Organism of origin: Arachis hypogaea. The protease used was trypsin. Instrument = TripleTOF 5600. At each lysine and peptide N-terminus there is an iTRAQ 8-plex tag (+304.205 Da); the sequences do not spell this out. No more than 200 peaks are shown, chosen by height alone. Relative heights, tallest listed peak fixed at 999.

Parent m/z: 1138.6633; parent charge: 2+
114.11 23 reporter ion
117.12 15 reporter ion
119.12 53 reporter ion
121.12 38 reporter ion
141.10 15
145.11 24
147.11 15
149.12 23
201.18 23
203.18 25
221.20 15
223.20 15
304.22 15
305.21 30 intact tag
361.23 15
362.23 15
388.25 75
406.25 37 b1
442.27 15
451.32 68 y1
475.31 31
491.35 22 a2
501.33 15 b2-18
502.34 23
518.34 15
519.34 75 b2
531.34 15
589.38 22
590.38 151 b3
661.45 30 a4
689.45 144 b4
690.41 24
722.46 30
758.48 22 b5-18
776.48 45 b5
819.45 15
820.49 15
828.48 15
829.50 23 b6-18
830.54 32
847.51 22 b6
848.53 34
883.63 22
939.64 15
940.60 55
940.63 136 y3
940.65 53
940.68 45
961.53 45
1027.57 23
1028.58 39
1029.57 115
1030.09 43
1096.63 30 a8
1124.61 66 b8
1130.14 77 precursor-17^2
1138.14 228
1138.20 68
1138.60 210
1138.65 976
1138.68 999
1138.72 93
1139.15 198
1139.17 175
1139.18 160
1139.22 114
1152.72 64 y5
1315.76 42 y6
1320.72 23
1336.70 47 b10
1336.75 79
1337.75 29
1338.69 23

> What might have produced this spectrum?
TLAVSANYPDGKK
Estimated confidence: very strong

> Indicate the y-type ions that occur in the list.
y1, y3, y5 and y6.

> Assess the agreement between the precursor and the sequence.
The calculated value is m/z 1138.6725, and the resulting error is -8.1 ppm.

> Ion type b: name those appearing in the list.
b1, b2, b3, b4, b5, b6, b8 and b10.